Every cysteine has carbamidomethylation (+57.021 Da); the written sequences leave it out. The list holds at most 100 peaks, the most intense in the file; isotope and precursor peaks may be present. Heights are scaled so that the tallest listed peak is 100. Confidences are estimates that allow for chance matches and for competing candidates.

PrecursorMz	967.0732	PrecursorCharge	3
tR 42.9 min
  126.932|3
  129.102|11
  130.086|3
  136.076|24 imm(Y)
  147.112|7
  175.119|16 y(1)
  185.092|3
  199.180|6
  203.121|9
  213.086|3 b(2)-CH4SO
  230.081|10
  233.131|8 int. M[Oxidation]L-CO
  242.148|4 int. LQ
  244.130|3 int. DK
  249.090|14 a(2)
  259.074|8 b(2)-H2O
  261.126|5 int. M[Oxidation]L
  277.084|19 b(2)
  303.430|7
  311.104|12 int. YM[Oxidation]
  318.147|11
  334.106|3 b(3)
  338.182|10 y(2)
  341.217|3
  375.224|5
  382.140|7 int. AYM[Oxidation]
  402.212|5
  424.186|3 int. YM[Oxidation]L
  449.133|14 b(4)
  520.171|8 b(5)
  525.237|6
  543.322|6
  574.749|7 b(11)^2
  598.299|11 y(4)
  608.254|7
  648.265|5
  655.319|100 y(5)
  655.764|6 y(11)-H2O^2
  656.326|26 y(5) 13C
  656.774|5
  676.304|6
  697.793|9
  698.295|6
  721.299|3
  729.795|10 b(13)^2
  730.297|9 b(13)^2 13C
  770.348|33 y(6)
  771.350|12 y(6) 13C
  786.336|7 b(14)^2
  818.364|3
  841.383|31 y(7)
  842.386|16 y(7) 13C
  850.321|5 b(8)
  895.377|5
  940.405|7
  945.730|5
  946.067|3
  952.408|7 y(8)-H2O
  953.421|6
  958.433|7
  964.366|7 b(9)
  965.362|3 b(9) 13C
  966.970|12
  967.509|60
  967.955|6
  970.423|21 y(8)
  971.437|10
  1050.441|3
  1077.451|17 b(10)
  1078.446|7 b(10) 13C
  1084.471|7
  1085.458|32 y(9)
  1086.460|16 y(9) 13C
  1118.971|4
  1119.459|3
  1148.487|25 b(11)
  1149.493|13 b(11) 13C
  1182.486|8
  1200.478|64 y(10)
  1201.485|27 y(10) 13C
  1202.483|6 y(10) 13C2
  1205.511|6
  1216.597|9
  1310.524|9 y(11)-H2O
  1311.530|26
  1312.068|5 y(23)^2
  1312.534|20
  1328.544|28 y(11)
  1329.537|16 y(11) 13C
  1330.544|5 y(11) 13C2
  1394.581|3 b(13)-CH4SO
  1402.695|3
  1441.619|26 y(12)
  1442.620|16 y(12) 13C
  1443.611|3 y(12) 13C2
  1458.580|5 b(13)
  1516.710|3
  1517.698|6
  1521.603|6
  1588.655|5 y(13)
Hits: {"M[Oxidation]EGDASDKNIAYM[Oxidation]LQDDEADGPYYR": "high, 99%"}
Calculated monoisotopic mass: 2898.1960 Da | Precursor error: +0.6 ppm | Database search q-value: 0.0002 | Neutral mass: 2898.198 Da | Order taken from the database: M1-E2, S6-K8, P22-Y23

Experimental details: Enzymatic digestion was performed using trypsin. The method of fragmentation was HCD.